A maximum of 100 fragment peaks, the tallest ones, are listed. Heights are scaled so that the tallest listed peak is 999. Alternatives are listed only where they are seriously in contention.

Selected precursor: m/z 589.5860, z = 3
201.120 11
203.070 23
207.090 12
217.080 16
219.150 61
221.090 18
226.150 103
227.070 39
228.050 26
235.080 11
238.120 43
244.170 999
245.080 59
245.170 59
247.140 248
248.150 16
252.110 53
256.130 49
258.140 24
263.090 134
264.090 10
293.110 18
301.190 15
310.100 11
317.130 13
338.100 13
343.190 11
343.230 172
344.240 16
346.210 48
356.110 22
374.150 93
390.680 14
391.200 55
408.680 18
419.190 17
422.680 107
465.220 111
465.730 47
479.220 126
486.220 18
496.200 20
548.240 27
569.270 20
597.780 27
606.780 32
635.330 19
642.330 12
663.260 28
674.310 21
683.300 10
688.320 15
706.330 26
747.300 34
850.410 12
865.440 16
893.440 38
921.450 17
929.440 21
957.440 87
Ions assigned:
263.090,y2
252.110,b2
486.220,b4
317.130,b5++
747.300,b6
374.150,b6++
422.680,b7++
957.440,b8
479.220,b8++
606.780,b11++
688.320,b12++
245.080,y2-H2O
235.080,b2-NH3
683.300,b6-CH4SO
893.440,b8-CH4SO
569.270,b10-H2O++
597.780,b11-H2O++
929.440,a8
238.120,int. PTG-H2O
256.130,int. PTG
419.190,int. PTGY
496.200,int. NPHM(+15.99)
663.260,int. PTGYED
706.330,int. PHM(+15.99)NPL
Best match: HNPHM(+15.99)NPLPTGYEDE (firm, 98%)
Mods: oxidation on M5; Mass error: -0.2 ppm; Cleavages seen: 9 of 14; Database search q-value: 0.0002; Protein: Cytochrome c oxidase subunit 6A1, mitochondrial (Cox6a1, P10818); Species: Rattus norvegicus; Observed mass: 1765.736 Da

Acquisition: organism=Rattus norvegicus. The proteins underwent trypsin digestion. The mass spectrometer used for acquisition was Q Exactive HF-X.